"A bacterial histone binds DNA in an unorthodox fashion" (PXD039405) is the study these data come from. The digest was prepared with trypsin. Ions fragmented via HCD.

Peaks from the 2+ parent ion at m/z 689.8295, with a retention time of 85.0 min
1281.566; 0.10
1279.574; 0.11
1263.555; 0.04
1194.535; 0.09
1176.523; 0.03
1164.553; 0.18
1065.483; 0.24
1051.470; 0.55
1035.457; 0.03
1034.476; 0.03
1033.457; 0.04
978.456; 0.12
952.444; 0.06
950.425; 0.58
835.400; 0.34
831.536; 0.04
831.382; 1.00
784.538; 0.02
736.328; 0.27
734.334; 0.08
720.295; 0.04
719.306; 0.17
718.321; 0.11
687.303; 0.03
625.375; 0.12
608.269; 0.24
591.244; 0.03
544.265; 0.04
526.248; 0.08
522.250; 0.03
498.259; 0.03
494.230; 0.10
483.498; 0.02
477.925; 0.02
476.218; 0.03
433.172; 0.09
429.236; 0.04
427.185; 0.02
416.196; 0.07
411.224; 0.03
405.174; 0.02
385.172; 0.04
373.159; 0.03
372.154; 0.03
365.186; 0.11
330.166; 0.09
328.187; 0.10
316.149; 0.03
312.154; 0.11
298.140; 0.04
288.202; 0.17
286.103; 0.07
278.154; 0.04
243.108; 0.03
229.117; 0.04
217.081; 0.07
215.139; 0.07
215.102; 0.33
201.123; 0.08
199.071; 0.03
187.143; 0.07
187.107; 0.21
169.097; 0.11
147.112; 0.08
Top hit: VDLTDVQNESMK, 99%
Modifications: none; Formula: C56H95N15O23S; Precursor mass error: -0.1 ppm; Matched intensity: 62%
Interpreted peaks:
y1	147.112
y2	278.154
y3	365.186
y4	494.230
y5	608.269
y6	736.328
y7	835.400
y8	950.425
y9	1051.470
y9^2	526.248
y10	1164.553
y11	1279.574
b2	215.102
b3	328.187
b4	429.236
b5	544.265
y4-H2O	476.218
y5-NH3	591.244
y6-H2O	718.321
y6-NH3	719.306
y9-H2O	1033.457
b4-H2O	411.224
a2	187.107
int LT-CO	187.143
int TD-H2O	199.071
int DL-CO	201.123
int LT	215.139
int TD	217.081
int DL	229.117
int QN	243.108
int TDV-H2O	298.140
int DLT-H2O	312.154
int TDV	316.149
int DLT	330.166
int QNE	372.154